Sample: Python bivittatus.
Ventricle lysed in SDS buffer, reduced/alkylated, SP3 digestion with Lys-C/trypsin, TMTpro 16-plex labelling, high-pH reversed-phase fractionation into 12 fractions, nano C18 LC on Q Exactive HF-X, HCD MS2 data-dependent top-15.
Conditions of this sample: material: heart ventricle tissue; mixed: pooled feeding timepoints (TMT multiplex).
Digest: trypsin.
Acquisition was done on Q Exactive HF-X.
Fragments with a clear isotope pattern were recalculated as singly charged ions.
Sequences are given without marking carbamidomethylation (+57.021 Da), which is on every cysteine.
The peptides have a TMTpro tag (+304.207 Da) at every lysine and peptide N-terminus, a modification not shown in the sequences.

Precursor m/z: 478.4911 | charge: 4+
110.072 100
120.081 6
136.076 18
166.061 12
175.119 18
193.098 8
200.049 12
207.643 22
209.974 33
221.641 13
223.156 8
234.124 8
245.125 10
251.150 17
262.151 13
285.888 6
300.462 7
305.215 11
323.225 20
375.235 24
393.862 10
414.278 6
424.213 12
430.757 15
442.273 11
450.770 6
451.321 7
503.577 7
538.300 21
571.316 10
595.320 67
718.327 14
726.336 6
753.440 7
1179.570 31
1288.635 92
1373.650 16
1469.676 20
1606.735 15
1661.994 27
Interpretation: HEERPD[-18.0106]EHGYISR, 45%; alternatively HEE[-18.0106]RPDEHGYISR, 20%; alternatively HEERPDE[-18.0106]HGYISR, 20%; alternatively something else, 15%
Localization is not certain.
Protein: Heat shock protein beta-6 (HSPB6, A0A9F2QYC3); Residues: 102-114; Observed mass: 1909.935 Da
Labelled peaks under the best match:
110.072 100 immonium H
120.081 6 ?
136.076 18 immonium Y
166.061 12 ?
175.119 18 y1
193.098 8 ?
200.049 12 ?
207.643 22 ?
209.974 33 ?
221.641 13 b1++
223.156 8 ?
234.124 8 ?
245.125 10 y2-NH3
251.150 17 ?
262.151 13 y2
285.888 6 ?
300.462 7 ?
305.215 11 tag ion
323.225 20 ?
375.235 24 y3
393.862 10 b7+++
414.278 6 a1
424.213 12 ?
430.757 15 ?
442.273 11 b1
450.770 6 ?
451.321 7 ?
503.577 7 ?
538.300 21 y4
571.316 10 b2
595.320 67 y5
718.327 14 ?
726.336 6 y12-H2O++
753.440 7 ?
1179.570 31 b7
1288.635 92 ?
1373.650 16 b9
1469.676 20 y12
1606.735 15 ?
1661.994 27 ?